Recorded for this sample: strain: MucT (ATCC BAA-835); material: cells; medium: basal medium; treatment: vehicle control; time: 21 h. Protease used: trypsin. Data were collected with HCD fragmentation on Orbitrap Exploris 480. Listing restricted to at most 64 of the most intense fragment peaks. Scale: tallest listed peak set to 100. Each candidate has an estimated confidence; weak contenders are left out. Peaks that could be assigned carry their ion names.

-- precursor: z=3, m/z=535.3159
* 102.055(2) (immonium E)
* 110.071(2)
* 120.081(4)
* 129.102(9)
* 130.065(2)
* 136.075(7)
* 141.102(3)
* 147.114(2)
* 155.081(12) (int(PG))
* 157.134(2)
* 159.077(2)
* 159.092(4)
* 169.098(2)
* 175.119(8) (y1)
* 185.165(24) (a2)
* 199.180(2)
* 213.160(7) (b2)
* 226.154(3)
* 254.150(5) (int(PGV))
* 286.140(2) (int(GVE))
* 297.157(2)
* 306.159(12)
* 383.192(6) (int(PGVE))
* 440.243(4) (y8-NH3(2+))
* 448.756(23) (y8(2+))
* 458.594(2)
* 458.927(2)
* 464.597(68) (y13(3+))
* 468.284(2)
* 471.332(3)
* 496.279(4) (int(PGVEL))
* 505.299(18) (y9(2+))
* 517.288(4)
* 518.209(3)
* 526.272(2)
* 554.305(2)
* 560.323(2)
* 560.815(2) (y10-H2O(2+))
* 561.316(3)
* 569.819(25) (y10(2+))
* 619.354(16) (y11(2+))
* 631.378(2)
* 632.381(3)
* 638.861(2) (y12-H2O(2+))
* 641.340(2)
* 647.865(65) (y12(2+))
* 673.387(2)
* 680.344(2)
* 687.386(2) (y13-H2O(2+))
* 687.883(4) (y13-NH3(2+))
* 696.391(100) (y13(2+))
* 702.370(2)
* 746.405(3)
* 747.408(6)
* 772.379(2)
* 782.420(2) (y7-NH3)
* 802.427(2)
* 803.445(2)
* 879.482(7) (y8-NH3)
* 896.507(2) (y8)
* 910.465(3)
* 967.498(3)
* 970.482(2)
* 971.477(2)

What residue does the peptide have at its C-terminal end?
R, that is, arginine.

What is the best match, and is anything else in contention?
VIPGVELPPRNGISR, 99%